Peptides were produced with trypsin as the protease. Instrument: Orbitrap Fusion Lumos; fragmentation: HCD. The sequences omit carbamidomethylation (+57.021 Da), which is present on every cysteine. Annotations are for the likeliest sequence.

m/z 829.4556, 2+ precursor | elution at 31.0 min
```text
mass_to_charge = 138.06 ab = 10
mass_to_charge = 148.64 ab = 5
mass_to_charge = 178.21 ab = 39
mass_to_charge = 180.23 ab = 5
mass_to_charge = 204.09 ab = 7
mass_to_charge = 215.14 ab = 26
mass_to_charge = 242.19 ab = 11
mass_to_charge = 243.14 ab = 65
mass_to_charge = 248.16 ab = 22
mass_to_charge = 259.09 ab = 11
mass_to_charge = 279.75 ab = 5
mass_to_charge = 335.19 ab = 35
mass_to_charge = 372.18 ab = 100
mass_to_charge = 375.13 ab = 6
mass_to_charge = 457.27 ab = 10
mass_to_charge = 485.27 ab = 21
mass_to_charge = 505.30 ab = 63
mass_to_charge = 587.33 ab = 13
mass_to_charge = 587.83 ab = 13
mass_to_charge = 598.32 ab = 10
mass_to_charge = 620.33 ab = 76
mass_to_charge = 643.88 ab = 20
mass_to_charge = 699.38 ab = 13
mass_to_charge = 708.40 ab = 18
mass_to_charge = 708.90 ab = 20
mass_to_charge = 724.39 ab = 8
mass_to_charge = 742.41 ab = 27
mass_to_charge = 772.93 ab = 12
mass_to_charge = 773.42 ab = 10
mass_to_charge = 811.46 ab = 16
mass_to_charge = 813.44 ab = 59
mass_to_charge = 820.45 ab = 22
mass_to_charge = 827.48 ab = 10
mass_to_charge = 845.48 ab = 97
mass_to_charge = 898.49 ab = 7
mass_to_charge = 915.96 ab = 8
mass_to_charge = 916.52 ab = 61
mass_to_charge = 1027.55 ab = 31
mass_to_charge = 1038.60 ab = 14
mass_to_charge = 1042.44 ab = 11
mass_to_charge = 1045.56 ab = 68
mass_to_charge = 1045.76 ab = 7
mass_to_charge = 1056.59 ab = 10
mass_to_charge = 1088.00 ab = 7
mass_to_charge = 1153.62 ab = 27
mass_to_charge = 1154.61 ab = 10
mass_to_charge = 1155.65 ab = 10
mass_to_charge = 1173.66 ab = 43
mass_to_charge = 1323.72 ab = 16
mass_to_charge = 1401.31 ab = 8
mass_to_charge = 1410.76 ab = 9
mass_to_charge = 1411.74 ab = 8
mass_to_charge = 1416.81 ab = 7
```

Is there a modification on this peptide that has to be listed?
Yes. Modification entry: deamidation on N10.

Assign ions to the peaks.
- 372.18: b3
- 845.48: y8
- 620.33: y6
- 1045.56: y10
- 243.14: b2
- 505.30: y5
- 916.52: y9
- 813.44: b7
- 1173.66: y11
- 335.19: y3
- 1027.55: y10-H2O
- 742.41: b6
- 1153.62: b10
- 215.14: a2
- 820.45: parent-H2O^2+
- 248.16: y2
- 485.27: b4
- 708.90: y13^2+ isotope
- 643.88: y12^2+
- 708.40: y13^2+
- 1323.72: b12
- 1038.60: b9
- 587.83: y11^2+ isotope
- 587.33: y11^2+
- 772.93: y14^2+
- 242.19: internal-LK
- 259.09: internal-EE
- 457.27: a4
- 827.48: y8-H2O
- 1155.65: y11-H2O
- 1410.76: b13
- 724.39: b6-H2O

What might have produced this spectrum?
IEELKEAPKN(+0.98)GISTK (prob. 99%)

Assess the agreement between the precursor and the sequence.
Theoretical m/z 829.4540; mass error +1.9 ppm.

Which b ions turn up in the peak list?
b2, b3, b4, b6, b7, b9, b10, b12 and b13.

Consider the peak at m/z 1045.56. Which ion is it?
Ion y10 is the peak at m/z 1045.56: the last 10 residues (EAPKNGISTK), charge 1+.